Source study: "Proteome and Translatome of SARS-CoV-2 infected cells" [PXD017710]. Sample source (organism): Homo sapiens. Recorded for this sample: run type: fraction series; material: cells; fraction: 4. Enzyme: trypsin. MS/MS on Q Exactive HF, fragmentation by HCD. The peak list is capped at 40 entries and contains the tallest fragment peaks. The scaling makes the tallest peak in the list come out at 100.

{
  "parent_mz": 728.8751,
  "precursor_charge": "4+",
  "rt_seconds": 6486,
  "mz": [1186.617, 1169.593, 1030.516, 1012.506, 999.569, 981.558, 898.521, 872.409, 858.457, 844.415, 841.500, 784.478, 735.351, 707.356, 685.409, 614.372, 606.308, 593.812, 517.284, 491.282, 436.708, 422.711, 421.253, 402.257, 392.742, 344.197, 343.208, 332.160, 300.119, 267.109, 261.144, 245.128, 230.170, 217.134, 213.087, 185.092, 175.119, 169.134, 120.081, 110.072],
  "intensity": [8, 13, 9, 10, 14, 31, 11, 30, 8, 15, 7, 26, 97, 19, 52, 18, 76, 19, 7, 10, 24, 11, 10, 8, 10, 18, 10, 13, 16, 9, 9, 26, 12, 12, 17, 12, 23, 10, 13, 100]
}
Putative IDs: {"[+229.1629]-FNDEHIPDSPFVVPVASLSDDARR": 0.90}
PTMs: a TMT 6/10/11-plex tag on the N-terminus
Molecular formula: C126[13C]4H199N34[15N]O41
Monoisotopic mass: 2911.4667 Da
Share of listed intensity explained: 72%
Backbone bonds with an ion: 9 of 23
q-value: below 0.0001
Protein's organism: Homo sapiens
Neutral mass: 2911.471 Da
Stretches of unproven order: F1-N2, I6-D8, S9-V13, P14-D20, A22-R23
Interpreted peaks: 175.119 -> y1 +R | 402.257 -> y3 +AR | 517.284 -> y4 +D | 1186.617 -> y11 | 593.812 -> y11^2 | 858.457 -> y16^2 | 491.282 -> b2 +[+229.1629]-FN | 606.308 -> b3 +D | 735.351 -> b4 +E | 872.409 -> b5 +H | 436.708 -> b5^2 | 1169.593 -> y11-NH3 | 707.356 -> a4 | 844.415 -> a5 | 185.092 -> int(SP) | 213.087 -> int(PD) | 217.134 -> int(PF-CO) | 245.128 -> int(PF) | 267.109 -> int(EH) | 300.119 -> int(PDS) | 332.160 -> int(SPF) | 344.197 -> int(PFV) | 110.072 -> imm H | 120.081 -> imm F | 230.170 -> tag ion